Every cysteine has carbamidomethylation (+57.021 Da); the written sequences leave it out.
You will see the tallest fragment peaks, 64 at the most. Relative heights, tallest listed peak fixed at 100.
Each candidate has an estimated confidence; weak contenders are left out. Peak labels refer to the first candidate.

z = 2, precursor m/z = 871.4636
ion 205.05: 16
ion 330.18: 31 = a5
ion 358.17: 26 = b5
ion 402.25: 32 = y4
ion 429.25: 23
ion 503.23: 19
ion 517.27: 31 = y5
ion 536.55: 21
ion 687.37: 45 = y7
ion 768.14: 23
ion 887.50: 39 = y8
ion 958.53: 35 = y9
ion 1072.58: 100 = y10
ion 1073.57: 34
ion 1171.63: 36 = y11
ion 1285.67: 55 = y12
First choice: VGGSGVNVNAK(lac)GLDLGGR
Estimated confidence: moderate, 75%
Could also be: nothing close
Observed mass: 1740.913 Da

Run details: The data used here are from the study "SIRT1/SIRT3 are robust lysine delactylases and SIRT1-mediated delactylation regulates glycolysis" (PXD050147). Sample species: Homo sapiens. Sample details: strain: HepG2; material: cells; health: hepatoblastoma; genotype: SIRT1 knockout; extract: lysine lactylation peptide enrichment (pan anti-Kla). The protease here was trypsin. Instrument: Q Exactive HF (fragmentation by HCD).